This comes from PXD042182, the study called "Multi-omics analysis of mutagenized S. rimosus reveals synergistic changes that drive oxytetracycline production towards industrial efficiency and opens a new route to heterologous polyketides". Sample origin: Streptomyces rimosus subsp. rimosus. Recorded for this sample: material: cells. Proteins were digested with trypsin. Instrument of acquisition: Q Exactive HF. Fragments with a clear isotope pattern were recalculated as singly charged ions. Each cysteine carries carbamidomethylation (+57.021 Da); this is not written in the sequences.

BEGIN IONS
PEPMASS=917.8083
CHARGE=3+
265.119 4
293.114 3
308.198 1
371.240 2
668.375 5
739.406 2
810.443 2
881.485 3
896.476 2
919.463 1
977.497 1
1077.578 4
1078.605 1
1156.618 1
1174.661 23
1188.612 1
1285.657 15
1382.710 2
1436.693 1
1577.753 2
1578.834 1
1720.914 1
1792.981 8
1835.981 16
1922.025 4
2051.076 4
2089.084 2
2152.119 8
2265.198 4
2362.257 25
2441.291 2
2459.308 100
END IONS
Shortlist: {"YEPPITEEPVRHEPPVAAAPAEPVR": "99%"}
Modifications: none
Chemical formula: C124H191N33O38
Calculated mass: 2750.4028 Da
Cleavages seen: 13 of 24
Protein's organism: Streptomyces rimosus
Precursor neutral mass: 2750.403 Da
Peak annotations:
| m/z | ion |
|---|---|
| 265.119 | a2 |
| 293.114 | b2 |
| 308.198 | internal-PPI |
| 371.240 | y3 |
| 668.375 | y6 |
| 739.406 | y7 |
| 810.443 | y8 |
| 881.485 | y9 |
| 1174.661 | y12 |
| 1577.753 | b13 |
| 1792.981 | y17 |
| 1922.025 | y18 |
| 2051.076 | y19 |
| 2152.119 | y20 |
| 2265.198 | y21 |
| 2362.257 | y22 |
| 2441.291 | y23-H2O |
| 2459.308 | y23 |